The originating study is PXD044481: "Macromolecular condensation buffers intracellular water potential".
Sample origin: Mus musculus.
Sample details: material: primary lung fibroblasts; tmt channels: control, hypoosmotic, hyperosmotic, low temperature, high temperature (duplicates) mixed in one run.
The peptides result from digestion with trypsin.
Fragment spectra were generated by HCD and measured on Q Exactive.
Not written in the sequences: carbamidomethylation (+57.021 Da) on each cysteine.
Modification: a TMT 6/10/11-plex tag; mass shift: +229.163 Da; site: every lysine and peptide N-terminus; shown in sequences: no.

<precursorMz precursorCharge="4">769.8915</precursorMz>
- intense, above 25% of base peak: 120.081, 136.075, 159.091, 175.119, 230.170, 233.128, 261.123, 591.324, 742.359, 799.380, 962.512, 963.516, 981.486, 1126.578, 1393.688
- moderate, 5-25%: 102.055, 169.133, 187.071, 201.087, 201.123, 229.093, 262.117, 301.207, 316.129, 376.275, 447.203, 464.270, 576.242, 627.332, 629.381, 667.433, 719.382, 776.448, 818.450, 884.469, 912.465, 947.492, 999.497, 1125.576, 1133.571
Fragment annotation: [(102.055, "imm. E"), (120.081, "imm. F"), (136.075, "imm. Y"), (159.091, "imm. W"), (175.119, "y1"), (201.123, "int IS"), (229.093, "int NN"), (230.170, "whole tag"), (233.128, "int PY-CO"), (261.123, "int PY"), (262.117, "int FN"), (301.207, "b1"), (316.129, "int WE"), (447.203, "int PYW"), (464.270, "b2"), (576.242, "int PYWE"), (591.324, "y5"), (627.332, "b3"), (719.382, "y6"), (742.359, "b4"), (799.380, "b5"), (818.450, "y7"), (884.469, "a6"), (912.465, "b6"), (947.492, "y8"), (981.486, "b7-H2O"), (999.497, "b7"), (1133.571, "y9"), (1393.688, "y11")]
Assignment: AYYN[Deamidated]GISLFNNPVPYWEVQPATFR
Posterior probability: 99%
Formula: C144[13C]4H207N32[15N]O39
Explained intensity: 79%
Protein match: Biglycan (Bgn, P28653)
Taxon: Mus musculus
Precursor neutral mass: 3075.537 Da
Residues whose order the peaks leave open: L8-V13, P14-Y15, P20-F23